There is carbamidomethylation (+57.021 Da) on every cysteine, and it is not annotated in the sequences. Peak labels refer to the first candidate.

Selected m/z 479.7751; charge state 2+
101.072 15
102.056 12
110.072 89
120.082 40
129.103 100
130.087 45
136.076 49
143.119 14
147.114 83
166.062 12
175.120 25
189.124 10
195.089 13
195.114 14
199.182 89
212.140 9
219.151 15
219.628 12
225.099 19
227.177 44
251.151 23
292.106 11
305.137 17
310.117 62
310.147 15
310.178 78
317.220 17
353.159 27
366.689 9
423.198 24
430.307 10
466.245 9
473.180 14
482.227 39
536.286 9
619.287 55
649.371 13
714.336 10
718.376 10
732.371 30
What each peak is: y1 at 147.114; y2 at 310.178; y4 at 482.227; y5 at 619.287; y5^2 at 310.147; y6 at 732.371; y6^2 at 366.689; b2 at 227.177; b6 at 649.371; y1-H2O at 129.103; y1-NH3 at 130.087; a2 at 199.182; internal HG at 195.089; internal IH at 251.151; internal HGD at 310.117; internal IHGD at 423.198; internal HGDY at 473.180; immonium H at 110.072; immonium Y at 136.076
ID: LLIHGDYK
Conf.: firm, 99%
Runners-up: -
Calculated mass: 957.5284 Da | Error: +7.6 ppm | Taxon: Candida albicans | Neutral mass: 957.536 Da

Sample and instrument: This one is from Candida albicans. Sample details: material: isolated mitochondria; extract: FASP trypsin digest. Proteolytic enzyme: trypsin. MS instrument: LTQ Orbitrap Elite | fragmentation: HCD.